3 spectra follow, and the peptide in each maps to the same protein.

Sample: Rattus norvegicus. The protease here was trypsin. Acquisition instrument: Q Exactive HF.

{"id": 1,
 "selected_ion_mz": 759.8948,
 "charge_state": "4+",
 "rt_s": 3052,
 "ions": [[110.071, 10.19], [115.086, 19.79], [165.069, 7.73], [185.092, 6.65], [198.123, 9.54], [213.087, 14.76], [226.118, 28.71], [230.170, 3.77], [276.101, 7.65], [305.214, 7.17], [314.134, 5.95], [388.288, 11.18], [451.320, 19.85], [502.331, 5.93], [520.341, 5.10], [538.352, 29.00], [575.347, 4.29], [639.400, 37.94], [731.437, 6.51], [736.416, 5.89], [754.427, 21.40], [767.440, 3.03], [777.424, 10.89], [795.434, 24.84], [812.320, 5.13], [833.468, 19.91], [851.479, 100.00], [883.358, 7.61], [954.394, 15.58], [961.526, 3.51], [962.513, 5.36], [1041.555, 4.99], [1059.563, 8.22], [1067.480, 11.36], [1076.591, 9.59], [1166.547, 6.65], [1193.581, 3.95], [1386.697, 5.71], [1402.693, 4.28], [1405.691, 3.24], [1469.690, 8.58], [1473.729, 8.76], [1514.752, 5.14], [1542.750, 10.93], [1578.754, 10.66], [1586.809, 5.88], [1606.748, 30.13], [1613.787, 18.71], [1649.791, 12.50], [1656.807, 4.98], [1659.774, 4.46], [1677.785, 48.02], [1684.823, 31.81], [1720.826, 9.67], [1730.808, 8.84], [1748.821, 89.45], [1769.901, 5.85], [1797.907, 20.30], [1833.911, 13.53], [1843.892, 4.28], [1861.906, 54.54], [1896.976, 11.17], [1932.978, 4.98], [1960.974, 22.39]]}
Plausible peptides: {"M(+15.99)QSK(+304.21)PGEDFEHAALVPQPDTSK(+304.21)": "confident, 99%"}
Assigned peaks: 110.07 -> immonium H, 185.09 -> internal PD-CO, 198.12 -> internal PQ-CO, 213.09 -> internal PD, 226.12 -> internal PQ, 276.10 -> b2, 305.21 -> tag ion, 314.13 -> internal PDT, 451.32 -> y1, 520.34 -> y2-H2O, 538.35 -> y2, 639.40 -> y3, 731.44 -> b4-CH4SO, 736.42 -> y4-H2O, 754.43 -> y4, 767.44 -> a4, 777.42 -> b4-H2O, 795.43 -> b4, 833.47 -> y5-H2O, 851.48 -> y5, 961.53 -> y6-H2O, 962.51 -> y6-NH3, 1059.56 -> y7-NH3, 1076.59 -> y7, 1193.58 -> b8, 1405.69 -> b10-CH4SO, 1469.69 -> b10, 1542.75 -> b11-CH4SO, 1578.75 -> a11, 1606.75 -> b11, 1613.79 -> b12-CH4SO, 1649.79 -> a12, 1659.77 -> b12-H2O, 1677.79 -> b12, 1684.82 -> b13-CH4SO, 1720.83 -> a13, 1730.81 -> b13-H2O, 1748.82 -> b13, 1797.91 -> b14-CH4SO, 1833.91 -> a14, 1843.89 -> b14-H2O, 1861.91 -> b14, 1896.98 -> b15-CH4SO, 1932.98 -> a15, 1960.97 -> b15

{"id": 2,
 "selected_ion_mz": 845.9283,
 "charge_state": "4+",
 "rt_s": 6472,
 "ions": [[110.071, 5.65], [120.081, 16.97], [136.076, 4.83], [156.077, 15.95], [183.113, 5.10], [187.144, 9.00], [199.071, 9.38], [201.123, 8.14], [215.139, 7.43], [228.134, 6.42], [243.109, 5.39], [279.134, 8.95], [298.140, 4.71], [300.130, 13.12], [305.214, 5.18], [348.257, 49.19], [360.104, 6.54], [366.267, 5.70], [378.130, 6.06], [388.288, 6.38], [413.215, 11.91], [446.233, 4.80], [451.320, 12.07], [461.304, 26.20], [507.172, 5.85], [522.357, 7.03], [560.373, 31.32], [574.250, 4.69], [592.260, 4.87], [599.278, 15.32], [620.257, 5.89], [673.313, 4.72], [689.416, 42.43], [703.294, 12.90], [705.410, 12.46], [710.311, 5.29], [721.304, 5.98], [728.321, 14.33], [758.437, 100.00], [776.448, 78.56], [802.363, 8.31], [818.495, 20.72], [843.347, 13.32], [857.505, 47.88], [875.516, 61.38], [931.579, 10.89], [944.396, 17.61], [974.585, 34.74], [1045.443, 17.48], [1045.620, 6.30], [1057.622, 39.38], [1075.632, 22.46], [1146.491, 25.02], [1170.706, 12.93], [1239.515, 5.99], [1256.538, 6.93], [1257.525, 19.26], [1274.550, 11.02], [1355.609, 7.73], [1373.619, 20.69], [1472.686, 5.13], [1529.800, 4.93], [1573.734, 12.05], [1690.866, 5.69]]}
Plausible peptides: {"(+304.21)-GVVESVVTIEDDFITVVQTTTDEGELGSH": "confident, 99%"}
Assigned peaks: 110.07 -> immonium H, 120.08 -> immonium F, 156.08 -> y1, 183.11 -> internal VT-H2O, 187.14 -> internal TI-CO, 201.12 -> internal VT, 215.14 -> internal TI, 228.13 -> internal VQ, 243.11 -> y2, 300.13 -> y3, 305.21 -> tag ion, 360.10 -> internal EDD, 378.13 -> internal DDF, 413.22 -> y4, 461.30 -> b2, 507.17 -> internal EDDF, 560.37 -> b3, 599.28 -> y6, 689.42 -> b4, 710.31 -> y7-H2O, 728.32 -> y7, 758.44 -> b5-H2O, 776.45 -> b5, 843.35 -> y8, 857.51 -> b6-H2O, 875.52 -> b6, 944.40 -> y9, 974.59 -> b7, 1045.44 -> y10, 1057.62 -> b8-H2O, 1075.63 -> b8, 1146.49 -> y11, 1170.71 -> b9-H2O, 1256.54 -> y12-H2O, 1257.53 -> y12-NH3, 1274.55 -> y12, 1355.61 -> y13-H2O, 1373.62 -> y13, 1472.69 -> y14, 1529.80 -> b12-H2O, 1573.73 -> y15

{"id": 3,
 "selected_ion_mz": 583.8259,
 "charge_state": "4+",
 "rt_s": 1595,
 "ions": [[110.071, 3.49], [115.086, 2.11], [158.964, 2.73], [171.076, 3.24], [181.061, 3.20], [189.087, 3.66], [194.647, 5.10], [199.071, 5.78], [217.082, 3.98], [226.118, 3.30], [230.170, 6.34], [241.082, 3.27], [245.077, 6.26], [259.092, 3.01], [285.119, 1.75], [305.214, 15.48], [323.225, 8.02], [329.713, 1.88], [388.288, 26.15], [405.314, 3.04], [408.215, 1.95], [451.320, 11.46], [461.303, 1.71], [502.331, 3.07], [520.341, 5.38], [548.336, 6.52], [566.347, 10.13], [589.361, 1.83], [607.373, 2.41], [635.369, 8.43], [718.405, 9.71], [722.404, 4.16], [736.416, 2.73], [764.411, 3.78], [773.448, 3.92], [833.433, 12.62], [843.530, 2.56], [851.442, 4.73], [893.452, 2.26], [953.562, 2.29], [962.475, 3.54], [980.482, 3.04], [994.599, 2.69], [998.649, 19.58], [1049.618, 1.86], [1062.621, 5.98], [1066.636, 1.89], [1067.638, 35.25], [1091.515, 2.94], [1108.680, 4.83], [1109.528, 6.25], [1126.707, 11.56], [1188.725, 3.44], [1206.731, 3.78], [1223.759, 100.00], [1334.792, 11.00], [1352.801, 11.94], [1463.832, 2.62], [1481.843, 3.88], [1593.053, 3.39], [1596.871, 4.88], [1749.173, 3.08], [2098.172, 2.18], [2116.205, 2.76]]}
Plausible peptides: {"ESSK(+304.21)DEEPQK(+304.21)DK(+304.21)": "confident, 99%"}
Assigned peaks: 189.09 -> a2, 199.07 -> b2-H2O, 217.08 -> b2, 226.12 -> internal PQ, 241.08 -> internal EE-H2O, 245.08 -> internal DE, 259.09 -> internal EE, 305.21 -> tag ion, 451.32 -> y1, 502.33 -> internal SK(+304.21)-H2O, 520.34 -> internal SK(+304.21), 548.34 -> y2-H2O, 566.35 -> y2, 589.36 -> internal SSK(+304.21)-H2O, 607.37 -> internal SSK(+304.21), 635.37 -> internal SK(+304.21)D, 718.41 -> b4-H2O, 722.40 -> internal SSK(+304.21)D, 736.42 -> b4, 764.41 -> internal SK(+304.21)DE, 773.45 -> internal PQK(+304.21)D, 833.43 -> b5-H2O, 851.44 -> b5, 962.48 -> b6-H2O, 980.48 -> b6, 998.65 -> y3, 1091.52 -> b7-H2O, 1109.53 -> b7, 1126.71 -> y4, 1206.73 -> y5-NH3, 1223.76 -> y5, 1334.79 -> y6-H2O, 1352.80 -> y6, 1463.83 -> y7-H2O, 1481.84 -> y7, 1596.87 -> y8, 2116.21 -> y10

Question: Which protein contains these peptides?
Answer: Microtubule-associated protein 2 (Map2, P15146).